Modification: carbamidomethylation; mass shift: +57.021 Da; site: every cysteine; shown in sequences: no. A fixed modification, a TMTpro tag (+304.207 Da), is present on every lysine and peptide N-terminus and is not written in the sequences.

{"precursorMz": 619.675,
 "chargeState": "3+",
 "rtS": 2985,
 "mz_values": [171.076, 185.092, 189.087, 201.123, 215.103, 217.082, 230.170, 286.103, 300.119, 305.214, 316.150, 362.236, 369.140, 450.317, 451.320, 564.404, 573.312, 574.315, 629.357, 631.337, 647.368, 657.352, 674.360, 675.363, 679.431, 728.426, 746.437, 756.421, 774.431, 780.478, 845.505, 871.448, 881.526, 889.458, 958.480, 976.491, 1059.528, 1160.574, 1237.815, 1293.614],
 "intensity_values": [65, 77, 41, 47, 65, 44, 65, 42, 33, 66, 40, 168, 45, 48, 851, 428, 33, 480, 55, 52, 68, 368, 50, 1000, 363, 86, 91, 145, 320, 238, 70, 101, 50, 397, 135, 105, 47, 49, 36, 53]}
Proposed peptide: GPDTVDSTTDIK 99%
Elemental formula: C67[13C]14H135N15[15N]4O29 | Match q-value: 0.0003 | Source protein: Lysosome-associated membrane glycoprotein 1 (Lamp1, P14562) | Measured neutral mass: 1856.003 Da | Residues the ladder does not order: P2-D3
Assigned peaks: int. ST-18 = 171.076, int. ST = 189.087, int. TV = 201.123, int. VD = 215.103, int. DT = 217.082, intact tag = 305.214, int. DTV = 316.150, b1 = 362.236, y1 = 451.320, y2 = 564.404, b3 = 574.315, a4 = 647.368, b4-18 = 657.352, b4 = 675.363, y3 = 679.431, a5 = 746.437, b5-18 = 756.421, b5 = 774.431, y4 = 780.478, b6-18 = 871.448, y5 = 881.526, b6 = 889.458, b7-18 = 958.480, b7 = 976.491, b8-18 = 1059.528, b9-18 = 1160.574, b10 = 1293.614

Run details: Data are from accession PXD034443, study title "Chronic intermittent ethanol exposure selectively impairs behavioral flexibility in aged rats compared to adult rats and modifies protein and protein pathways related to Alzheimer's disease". Derived from Rattus norvegicus. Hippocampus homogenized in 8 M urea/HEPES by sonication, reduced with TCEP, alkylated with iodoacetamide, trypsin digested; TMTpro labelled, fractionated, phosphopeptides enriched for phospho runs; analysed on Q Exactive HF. Digestion: trypsin. Data were collected on Q Exactive HF.